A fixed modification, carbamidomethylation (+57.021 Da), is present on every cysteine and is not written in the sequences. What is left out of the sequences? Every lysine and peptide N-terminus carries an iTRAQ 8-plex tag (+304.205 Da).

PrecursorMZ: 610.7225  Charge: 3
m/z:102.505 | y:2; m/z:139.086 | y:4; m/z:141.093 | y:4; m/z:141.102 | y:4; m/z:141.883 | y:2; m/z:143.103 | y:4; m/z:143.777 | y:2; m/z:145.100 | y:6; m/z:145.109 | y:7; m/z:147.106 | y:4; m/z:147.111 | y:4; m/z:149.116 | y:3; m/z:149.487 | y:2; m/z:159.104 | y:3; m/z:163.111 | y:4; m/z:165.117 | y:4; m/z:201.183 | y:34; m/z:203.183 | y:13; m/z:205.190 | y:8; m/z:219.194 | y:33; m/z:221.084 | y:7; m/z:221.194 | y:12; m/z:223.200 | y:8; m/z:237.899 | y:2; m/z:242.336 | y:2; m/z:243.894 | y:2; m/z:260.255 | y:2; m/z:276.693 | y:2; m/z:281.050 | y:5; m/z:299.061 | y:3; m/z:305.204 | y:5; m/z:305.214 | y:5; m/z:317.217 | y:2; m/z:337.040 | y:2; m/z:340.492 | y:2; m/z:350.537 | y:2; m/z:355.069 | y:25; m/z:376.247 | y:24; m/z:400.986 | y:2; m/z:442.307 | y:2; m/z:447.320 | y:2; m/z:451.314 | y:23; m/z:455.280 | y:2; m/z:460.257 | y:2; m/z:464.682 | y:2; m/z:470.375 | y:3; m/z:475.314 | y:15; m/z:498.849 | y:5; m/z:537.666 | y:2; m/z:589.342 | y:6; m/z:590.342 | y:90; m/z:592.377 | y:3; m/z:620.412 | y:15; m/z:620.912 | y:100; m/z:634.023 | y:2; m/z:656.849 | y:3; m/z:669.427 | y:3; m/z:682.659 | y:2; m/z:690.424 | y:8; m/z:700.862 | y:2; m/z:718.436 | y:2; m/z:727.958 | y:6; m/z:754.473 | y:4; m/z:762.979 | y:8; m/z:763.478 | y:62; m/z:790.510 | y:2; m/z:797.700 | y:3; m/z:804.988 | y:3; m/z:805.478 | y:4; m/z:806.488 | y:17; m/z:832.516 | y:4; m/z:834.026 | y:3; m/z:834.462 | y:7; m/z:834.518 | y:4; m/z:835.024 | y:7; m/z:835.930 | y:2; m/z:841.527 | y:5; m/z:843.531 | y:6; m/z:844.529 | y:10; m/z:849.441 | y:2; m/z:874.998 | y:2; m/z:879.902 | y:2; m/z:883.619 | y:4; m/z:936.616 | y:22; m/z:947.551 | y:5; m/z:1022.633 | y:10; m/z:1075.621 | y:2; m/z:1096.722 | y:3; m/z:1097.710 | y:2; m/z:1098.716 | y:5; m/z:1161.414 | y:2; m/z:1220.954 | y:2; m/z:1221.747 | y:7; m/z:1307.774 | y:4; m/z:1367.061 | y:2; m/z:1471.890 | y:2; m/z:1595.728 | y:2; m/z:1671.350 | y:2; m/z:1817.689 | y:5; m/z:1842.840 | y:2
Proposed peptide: AVDPFLKK
Certainty: confident
Modifications: only the fixed ones; Chemical formula: C65[13C]21H144N19[15N]3O20; Calculated monoisotopic mass: 1829.1543 Da; Precursor mass error: -4.7 ppm; Intensity explained: 37%; Backbone bonds with an ion: 6 of 7; Observed mass: 1829.146 Da; Order not shown by the fragments: P4-F5
What each peak is: 305.214 tag ion, 376.247 b1, 442.307 y2++, 447.320 a2, 451.314 y1, 475.314 b2, 498.849 y3++, 590.342 b3, 620.912 y5++, 690.424 b7++, 727.958 y7++, 790.510 internal PFLK, 834.462 b5, 883.619 y2, 947.551 b6

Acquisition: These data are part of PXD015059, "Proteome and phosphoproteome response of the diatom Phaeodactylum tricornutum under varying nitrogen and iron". Organism(s): Phaeodactylum tricornutum. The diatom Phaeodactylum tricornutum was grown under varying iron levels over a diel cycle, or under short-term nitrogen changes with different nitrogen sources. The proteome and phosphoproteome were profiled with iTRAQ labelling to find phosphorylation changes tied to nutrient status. Recorded for this sample: material: cells; fraction: fraction 2. MS/MS acquired on LTQ Orbitrap Velos.